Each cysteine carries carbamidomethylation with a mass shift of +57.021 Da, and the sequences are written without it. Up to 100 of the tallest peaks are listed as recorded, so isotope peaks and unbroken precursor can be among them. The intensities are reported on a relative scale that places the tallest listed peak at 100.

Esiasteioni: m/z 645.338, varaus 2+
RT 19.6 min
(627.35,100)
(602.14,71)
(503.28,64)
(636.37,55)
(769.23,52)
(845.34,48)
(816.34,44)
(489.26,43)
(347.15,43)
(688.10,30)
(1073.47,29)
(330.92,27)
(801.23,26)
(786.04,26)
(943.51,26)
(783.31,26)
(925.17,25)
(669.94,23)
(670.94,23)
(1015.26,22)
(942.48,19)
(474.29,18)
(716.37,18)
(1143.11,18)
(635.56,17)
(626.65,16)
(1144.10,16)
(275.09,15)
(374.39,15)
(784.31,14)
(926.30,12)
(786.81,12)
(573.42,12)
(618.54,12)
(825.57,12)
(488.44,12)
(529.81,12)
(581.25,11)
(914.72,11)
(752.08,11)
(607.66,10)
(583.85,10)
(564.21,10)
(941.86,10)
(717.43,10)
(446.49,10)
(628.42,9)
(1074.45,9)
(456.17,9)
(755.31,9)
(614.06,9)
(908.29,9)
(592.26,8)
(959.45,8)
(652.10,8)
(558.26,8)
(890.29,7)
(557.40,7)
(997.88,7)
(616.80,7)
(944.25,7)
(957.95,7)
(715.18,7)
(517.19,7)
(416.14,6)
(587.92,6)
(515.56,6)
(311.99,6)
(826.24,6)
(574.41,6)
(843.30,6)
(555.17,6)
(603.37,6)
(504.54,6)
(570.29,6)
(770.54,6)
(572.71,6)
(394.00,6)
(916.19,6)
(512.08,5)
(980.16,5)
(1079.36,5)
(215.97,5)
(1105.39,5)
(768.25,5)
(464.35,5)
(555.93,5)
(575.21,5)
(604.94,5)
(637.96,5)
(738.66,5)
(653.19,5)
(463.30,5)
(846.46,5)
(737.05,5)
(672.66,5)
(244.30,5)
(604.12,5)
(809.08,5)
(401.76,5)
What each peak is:
- 275.09: y2 +QK
- 489.26: y4 +DV
- 602.14: y5 +I
- 715.18: y6 +I
- 816.34: y7 +T
- 944.25: y8 +Q
- 529.81: y9++ +N
- 573.42: y10++ +S
- 688.10: b7
- 801.23: b8 +I
- 916.19: b9 +D
- 1015.26: b10 +V
- 783.31: b8-H2O
- 636.37: prec-H2O++
- 784.31: b8-H2O M+1
Interpretation: GSSNQTIIDVQK - 0.99
PTMs: none | Elemental formula: C53H92N16O21 | Bonds covered: 9 of 11 | Stretches of unproven order: G1-S2, Q11-K12

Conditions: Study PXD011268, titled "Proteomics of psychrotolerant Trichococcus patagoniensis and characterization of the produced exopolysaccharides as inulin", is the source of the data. Sample species: Trichococcus patagoniensis. Sample details: strain: DSM 18806T; material: cells; treatment: growth at 30 °C; extract: French press lysate, in-gel tryptic digest; fraction: gel slice d. Peptides were produced with trypsin as the protease. Peptides were fragmented with CID and the spectra were recorded on LTQ Orbitrap. Fragment m/z values are accurate only to about 0.5.